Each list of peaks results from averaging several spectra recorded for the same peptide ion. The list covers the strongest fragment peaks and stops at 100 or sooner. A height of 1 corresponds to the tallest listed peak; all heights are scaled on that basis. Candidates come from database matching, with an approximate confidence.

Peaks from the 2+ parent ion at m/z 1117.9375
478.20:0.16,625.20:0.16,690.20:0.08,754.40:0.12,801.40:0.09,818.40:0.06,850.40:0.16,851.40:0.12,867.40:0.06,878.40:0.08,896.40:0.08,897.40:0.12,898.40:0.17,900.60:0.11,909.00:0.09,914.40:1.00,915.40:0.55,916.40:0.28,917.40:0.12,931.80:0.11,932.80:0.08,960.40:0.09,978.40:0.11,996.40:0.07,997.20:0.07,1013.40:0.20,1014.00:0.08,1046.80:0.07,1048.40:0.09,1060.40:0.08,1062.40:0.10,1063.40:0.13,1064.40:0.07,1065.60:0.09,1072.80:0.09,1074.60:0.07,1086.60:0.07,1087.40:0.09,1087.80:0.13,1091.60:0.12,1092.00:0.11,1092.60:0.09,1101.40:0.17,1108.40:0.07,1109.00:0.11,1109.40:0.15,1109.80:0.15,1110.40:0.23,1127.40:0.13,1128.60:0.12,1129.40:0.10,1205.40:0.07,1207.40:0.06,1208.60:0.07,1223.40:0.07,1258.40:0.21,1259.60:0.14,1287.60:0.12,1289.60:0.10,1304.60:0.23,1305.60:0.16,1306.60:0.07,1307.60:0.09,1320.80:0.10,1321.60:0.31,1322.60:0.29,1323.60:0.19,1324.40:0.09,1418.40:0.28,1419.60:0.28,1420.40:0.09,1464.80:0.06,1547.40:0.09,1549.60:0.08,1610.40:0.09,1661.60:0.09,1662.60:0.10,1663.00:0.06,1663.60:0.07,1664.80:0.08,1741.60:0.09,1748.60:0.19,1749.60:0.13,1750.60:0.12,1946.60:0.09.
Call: MIEISNEC[Carbamidomethyl]MNVC[Carbamidomethyl]EM[Oxidation]GMDR
Match confidence: 65%
Other contenders: MIEISNEC[Carbamidomethyl]MNVC[Carbamidomethyl]EMGM[Oxidation]DR 35%
Peak annotations (best match): y7 = 914.40; y7 isotope = 915.40; b11 = 1321.60; b11 isotope = 1322.60; y11 = 1418.40; y11 isotope = 1419.60; y9-NH3 = 1110.40; b11-NH3 = 1304.60; y10 = 1258.40; y8 = 1013.40; y14 = 1748.60; y5 = 625.20; b11-NH3 isotope = 1305.60; y4 = 478.20; y10 isotope = 1259.60; y9 = 1127.40; y14 isotope = 1749.60; y6 = 754.40; precursor-H2O^2+ = 1109.00; y13 isotope = 1662.60; y12 = 1547.40; b8-NH3 = 960.40; y13 = 1661.60; y7-H2O = 896.40; b9 = 1108.40; b10-NH3 = 1205.40

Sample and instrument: The sample analysed here came from Danio rerio. Fragment ions were generated by CID. Fragments were measured at unit resolution, so match them within 0.5 m/z.